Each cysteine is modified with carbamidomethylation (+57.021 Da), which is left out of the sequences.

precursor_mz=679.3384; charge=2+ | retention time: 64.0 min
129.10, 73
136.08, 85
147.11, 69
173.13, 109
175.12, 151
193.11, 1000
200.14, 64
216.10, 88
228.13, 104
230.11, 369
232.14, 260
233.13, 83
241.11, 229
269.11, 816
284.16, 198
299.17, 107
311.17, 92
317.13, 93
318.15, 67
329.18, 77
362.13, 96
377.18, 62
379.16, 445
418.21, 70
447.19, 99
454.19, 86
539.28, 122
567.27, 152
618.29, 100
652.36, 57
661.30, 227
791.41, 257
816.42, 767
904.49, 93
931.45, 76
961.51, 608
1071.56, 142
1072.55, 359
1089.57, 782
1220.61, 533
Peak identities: 136.08 Y immonium | 175.12 y1 | 232.14 y2 | 241.11 a2 | 269.11 b2 | 299.17 int. QGL | 317.13 int. MQG | 318.15 int. PYG | 379.16 b3-H2O | 418.21 y4 | 447.19 int. PYGE | 454.19 b4 | 539.28 a5 | 567.27 b5 | 661.30 y6-NH3 | 791.41 y7 | 904.49 y8 | 961.51 y9 | 1071.56 y10-H2O | 1072.55 y10-NH3 | 1089.57 y10 | 1220.61 y11
Suggested sequence: HMQGLLPYGEGR
ID confidence: 99%
Molecular formula: C59H92N18O17S
Calculated mass: 1356.6609 Da
Mass error: +1.0 ppm
Intensity explained: 62%
Bond coverage: 8 of 11
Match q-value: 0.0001
From protein: Large ribosomal subunit protein bL35 (rpmI, Q8RGH1)
Species: Fusobacterium nucleatum
Measured neutral mass: 1356.662 Da
Stretches of unproven order: L6-Y8, G9-E10

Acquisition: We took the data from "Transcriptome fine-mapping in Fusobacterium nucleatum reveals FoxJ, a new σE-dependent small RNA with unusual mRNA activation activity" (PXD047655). The analysed material came from Fusobacterium nucleatum subsp. nucleatum ATCC 23726. The sample: strain: ATCC 23726; material: cells; genome: NZ_CP028109.1. Digestion of the proteins employed trypsin. Spectra from Orbitrap Fusion, fragmentation method HCD.